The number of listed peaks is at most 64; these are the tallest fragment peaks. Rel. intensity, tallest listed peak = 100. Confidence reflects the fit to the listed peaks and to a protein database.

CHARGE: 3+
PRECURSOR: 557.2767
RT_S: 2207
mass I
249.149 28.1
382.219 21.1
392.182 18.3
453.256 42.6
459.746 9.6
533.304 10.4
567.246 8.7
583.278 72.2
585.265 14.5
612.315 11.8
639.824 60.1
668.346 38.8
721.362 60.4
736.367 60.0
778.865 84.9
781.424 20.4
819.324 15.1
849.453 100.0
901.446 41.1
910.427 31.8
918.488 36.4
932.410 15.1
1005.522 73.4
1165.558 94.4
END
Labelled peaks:
668.346 y_5
781.424 y_6 +L
918.488 y_7 +H
459.746 y_7++
1005.522 y_8 +S
1165.558 y_9 +C[+57.0215]
583.278 y_9++
639.824 y_10++ +L
721.362 y_11++ +Y
778.865 y_12++ +D
392.182 b_3 +IDY
382.219 y_6-H2O++
Peptide call: IDYLC[+57.0215]SHLC[+71.0371]FLSK
Estimated probability: 70%
Competing matches: something else - 30%
Neutral mass: 1668.808 Da

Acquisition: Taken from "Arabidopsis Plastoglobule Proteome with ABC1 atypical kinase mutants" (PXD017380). Taxon: Arabidopsis thaliana. Experimental condition: strain: Col-0; time: 2.5 weeks growth; medium: soil, 16 hour photoperiod. Protein digestion was performed with trypsin. Instrument = Q Exactive.